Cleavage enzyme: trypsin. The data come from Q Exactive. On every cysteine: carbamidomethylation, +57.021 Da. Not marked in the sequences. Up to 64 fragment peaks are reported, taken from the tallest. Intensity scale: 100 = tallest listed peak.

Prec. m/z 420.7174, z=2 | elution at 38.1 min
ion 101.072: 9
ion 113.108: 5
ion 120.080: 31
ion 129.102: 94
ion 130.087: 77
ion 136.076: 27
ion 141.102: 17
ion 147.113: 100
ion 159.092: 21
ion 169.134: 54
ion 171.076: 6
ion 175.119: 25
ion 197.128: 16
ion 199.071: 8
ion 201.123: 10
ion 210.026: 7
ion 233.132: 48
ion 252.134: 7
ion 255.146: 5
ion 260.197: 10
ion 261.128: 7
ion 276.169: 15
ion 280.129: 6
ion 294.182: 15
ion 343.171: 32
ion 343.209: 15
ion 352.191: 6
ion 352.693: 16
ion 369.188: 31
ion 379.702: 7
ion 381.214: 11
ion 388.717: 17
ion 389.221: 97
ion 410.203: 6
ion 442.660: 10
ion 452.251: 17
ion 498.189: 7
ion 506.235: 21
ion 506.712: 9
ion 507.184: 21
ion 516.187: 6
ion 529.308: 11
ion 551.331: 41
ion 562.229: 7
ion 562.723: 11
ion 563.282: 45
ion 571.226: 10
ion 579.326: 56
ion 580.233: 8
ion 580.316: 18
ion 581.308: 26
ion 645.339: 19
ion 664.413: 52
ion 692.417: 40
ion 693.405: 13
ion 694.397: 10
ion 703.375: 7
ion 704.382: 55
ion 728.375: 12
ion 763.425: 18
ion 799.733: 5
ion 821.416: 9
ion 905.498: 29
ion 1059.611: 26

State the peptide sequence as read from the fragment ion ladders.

From precursor m/z 420.7174 and charge 2+, the neutral mass comes to 839.420 Da.

y-ion ladder, read starting at the C-terminus, from H2O plus a proton (19.018):
y1 147.113: +128.095 = K
y2 294.182: +147.069 = F
y3 381.214: +87.032 = S
y4 452.251: +71.037 = A
y5 580.316: +128.065 = Q
y6 693.405: +113.089 = L/I
Gap between the last y ion and the whole peptide (MH+): 147.02 = M(+15.99)

The matched peptide reads M[Oxidation]LQASFK and has a calculated mass of 839.421 Da. The masses do not tell L from I, so that choice is not read from the ladders.

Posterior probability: 99%
Fragment ions: 147.113 is y1, 129.102 is y1-H2O, 130.087 is y1-NH3, 233.132 is a2, 563.282 is y5-NH3, 120.080 is F immonium, 580.316 is y5, 388.717 is parent-CH4SO^2, 452.251 is y4, 197.128 is b2-CH4SO, 294.182 is y2, 276.169 is y2-H2O, 693.405 is y6, 381.214 is y3, 101.072 is Q immonium, 261.128 is b2